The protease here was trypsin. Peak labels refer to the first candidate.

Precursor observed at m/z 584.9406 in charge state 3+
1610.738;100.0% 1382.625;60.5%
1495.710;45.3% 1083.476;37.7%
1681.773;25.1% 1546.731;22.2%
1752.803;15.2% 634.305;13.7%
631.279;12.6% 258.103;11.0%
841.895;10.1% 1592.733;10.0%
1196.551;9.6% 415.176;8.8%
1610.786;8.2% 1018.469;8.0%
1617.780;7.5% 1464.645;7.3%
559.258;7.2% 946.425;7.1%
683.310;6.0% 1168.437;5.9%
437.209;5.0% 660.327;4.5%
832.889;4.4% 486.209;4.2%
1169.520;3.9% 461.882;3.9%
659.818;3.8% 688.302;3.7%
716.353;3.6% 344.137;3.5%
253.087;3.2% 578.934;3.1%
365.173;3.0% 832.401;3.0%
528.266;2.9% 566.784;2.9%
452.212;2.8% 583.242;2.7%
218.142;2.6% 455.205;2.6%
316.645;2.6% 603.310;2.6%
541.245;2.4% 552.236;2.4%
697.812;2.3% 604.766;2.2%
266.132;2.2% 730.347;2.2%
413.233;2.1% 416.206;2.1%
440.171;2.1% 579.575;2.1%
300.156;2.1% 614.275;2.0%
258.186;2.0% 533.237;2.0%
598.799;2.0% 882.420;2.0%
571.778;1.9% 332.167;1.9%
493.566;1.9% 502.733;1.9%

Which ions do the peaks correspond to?
y5: 631.28
y6 +V: 730.35
y7^2 +T: 416.21
y8 +D: 946.43
y9 +H: 1083.48
y10 +I: 1196.55
y11^2 +A: 634.31
y12 +D: 1382.63
y13 +L: 1495.71
y14 +D: 1610.74
y15 +A: 1681.77
b3 +AAD: 258.10
b5 +LD: 486.21
y8-64: 882.42
y9-18^2: 533.24
y12-17^2: 683.31
y14-64: 1546.73
y14-18: 1592.73
y15-64: 1617.78
y15-17^2: 832.89
prec-18^3: 578.93
prec: 1752.80
LDAI internal: 413.23
DAIH internal: 437.21

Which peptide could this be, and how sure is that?
AADLDAIHDTVHEM(+15.99)AK
Posterior probability: 99%

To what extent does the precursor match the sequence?
The computed m/z is 584.9456; the error is therefore -8.5 ppm.

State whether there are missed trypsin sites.
No missed cleavages.

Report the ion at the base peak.
mz=1610.738; ion=y14; description=the last 14 residues (DLDAIHDTVHEMAK), charge 1+